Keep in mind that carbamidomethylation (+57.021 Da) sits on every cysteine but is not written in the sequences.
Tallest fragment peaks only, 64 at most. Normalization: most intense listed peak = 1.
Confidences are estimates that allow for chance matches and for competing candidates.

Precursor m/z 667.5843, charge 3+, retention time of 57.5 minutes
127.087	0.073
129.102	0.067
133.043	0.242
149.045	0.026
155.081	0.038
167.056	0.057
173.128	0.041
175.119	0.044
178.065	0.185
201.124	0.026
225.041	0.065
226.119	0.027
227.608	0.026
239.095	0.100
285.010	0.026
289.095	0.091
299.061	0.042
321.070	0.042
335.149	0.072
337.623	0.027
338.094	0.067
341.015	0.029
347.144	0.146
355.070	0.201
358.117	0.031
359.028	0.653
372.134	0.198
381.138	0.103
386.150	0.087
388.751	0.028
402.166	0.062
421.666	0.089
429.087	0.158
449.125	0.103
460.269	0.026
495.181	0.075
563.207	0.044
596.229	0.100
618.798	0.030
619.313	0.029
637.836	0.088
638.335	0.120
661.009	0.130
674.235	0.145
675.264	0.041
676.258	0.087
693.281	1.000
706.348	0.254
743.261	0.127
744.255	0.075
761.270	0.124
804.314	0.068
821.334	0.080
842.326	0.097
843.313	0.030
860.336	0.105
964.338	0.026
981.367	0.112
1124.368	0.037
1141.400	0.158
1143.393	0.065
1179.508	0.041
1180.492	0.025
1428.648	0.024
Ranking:
1) PQCCQSVCCQPTCCR - high, 99%
Mods: only the fixed ones
Theoretical neutral mass: 1999.7249 Da
Bond coverage: 12 of 14
Observed mass: 1999.731 Da
Peak labels:
imm C(cam): 133.043
y1: 175.119
b2: 226.119
internal-QC: 289.095
internal-CC: 321.070
y2: 335.149
y5^2: 347.144
b3: 386.150
y6-H2O^2: 402.166
internal-QCC: 449.125
y3: 495.181
y4: 596.229
b5: 674.235
y5-H2O: 675.264
y5-NH3: 676.258
y5: 693.281
b6-H2O: 743.261
b6: 761.270
y6-NH3: 804.314
y6: 821.334
b7-H2O: 842.326
b7-NH3: 843.313
b7: 860.336
y7-NH3: 964.338
y7: 981.367
y8-NH3: 1124.368
y8: 1141.400

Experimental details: The sample was prepared from Homo sapiens. Conditions of this sample: material: cells; time: 2 h chase. Digested with trypsin. Fragmentation used: HCD.